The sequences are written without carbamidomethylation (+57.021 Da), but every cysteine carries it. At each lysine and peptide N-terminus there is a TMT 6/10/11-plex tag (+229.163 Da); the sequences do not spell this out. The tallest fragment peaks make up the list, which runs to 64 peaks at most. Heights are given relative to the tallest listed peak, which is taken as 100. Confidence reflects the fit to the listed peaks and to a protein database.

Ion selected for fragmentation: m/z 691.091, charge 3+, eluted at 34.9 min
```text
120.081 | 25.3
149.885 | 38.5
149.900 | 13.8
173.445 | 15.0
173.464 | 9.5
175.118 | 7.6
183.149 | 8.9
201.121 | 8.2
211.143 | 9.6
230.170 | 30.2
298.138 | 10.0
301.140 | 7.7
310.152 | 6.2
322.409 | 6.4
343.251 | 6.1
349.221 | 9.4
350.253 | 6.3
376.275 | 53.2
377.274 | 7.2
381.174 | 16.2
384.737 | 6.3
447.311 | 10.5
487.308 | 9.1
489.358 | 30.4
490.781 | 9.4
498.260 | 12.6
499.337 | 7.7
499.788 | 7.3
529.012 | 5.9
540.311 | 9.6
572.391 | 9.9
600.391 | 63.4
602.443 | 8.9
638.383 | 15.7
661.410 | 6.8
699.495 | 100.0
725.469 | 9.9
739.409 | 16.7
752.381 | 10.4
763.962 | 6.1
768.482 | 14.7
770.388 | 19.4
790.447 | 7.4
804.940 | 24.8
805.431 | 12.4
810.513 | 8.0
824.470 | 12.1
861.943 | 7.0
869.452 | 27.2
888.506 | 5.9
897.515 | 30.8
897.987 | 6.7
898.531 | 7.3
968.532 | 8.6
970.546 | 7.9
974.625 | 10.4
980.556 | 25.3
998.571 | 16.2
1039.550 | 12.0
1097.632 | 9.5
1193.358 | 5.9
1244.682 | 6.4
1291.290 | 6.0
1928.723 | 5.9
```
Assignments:
* 376.275 = y1 +K
* 489.358 = y2 +L
* 602.443 = y3 +L
* 699.495 = y4 +P
* 350.253 = y4^2+
* 974.625 = y6 +FQ
* 343.251 = b1 +L
* 487.308 = b3 +SG
* 600.391 = b4 +L
* 768.482 = b6 +PA
* 897.515 = b7 +E
* 998.571 = b8 +T
* 1097.632 = b9 +V
* 810.513 = y5-NH3
* 980.556 = b8-H2O
* 572.391 = a4
* 183.149 = int LP-CO
* 211.143 = int LP
* 298.138 = int PAE
* 120.081 = imm. F
* 230.170 = tag ion
Leading candidate: LSGLPAETVFQPLLK
Reliability: 0.99
Mods: only the fixed ones
Bond coverage: 11 of 14
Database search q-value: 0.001
Precursor neutral mass: 2070.251 Da
Order taken from the database: S2-G3, P5-A6, F10-Q11

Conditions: The biological source of the sample is Arabidopsis thaliana. Conditions of this sample: material: seedling. The protein sample was treated with trypsin for digestion. The mass spectrometer used was Q Exactive, with HCD as the fragmentation method.